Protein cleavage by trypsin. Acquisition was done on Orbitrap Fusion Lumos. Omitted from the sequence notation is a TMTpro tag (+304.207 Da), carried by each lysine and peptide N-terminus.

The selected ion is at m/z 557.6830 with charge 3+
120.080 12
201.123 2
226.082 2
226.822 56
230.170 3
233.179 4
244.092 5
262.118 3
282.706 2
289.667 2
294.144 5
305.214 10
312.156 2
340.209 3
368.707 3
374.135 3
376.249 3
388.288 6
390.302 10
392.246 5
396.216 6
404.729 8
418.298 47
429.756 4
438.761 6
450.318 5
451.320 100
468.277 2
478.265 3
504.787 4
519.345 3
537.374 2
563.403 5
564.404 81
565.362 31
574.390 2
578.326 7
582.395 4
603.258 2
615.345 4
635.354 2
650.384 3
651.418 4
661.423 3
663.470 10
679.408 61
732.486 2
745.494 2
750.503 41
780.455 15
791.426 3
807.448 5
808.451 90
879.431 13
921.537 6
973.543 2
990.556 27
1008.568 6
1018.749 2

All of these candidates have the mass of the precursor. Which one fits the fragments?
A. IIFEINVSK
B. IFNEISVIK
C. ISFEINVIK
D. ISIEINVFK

Choice B (IFNEISVIK).

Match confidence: 0.99
Matched peaks: 451.320 = y1; 808.451 = b4; 564.404 = y2; 679.408 = b3; 418.298 = b1; 750.503 = y4; 565.362 = b2; 990.556 = b6-18; 780.455 = a4; 120.080 = Imm-F; 663.470 = y3; 390.302 = a1; 305.214 = whole tag; 1008.568 = b6; 921.537 = b5; 244.092 = internal NE; 651.418 = a3; 791.426 = b4-17; 262.118 = internal FN; 732.486 = y4-18; 226.082 = internal NE-18; 201.123 = internal IS; 282.706 = y2^2; 537.374 = a2